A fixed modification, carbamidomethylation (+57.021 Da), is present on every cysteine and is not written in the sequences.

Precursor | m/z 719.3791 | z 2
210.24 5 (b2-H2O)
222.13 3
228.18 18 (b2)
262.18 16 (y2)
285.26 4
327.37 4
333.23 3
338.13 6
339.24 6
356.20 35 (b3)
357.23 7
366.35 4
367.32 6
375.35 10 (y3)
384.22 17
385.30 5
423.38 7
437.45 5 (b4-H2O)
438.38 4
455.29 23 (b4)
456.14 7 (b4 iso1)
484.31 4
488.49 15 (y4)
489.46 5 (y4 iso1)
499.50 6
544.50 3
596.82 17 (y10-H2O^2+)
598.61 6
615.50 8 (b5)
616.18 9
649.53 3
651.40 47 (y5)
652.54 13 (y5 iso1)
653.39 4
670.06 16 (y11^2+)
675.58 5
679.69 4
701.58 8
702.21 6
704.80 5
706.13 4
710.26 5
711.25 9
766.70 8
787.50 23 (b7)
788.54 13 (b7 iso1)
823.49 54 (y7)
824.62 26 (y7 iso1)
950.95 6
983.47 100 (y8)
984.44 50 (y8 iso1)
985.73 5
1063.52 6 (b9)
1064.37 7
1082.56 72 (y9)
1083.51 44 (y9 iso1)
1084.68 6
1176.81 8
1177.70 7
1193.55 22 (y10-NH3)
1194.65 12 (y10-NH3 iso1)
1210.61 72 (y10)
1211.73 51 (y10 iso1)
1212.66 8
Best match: VKQVCGDYLLSR
Match confidence: 99%
Molecular formula: C62H104N18O19S | Calculated mass: 1436.7446 Da | Precursor error: -0.7 ppm | Explained intensity: 79% | Backbone bonds with an ion: 9 of 11 | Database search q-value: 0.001 | From protein: Influenza virus NS1A-binding protein homolog (Ivns1abp, Q920Q8) | Residues: 117-128 | Measured neutral mass: 1436.744 Da | Order taken from the database: G6-D7, S11-R12

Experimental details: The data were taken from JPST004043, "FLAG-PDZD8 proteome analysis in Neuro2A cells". Sample species: Mus musculus. Enzyme used for proteolysis: trypsin. The mass spectrometer was LTQ Orbitrap. Fragments were measured at unit resolution, so match them within 0.5 m/z.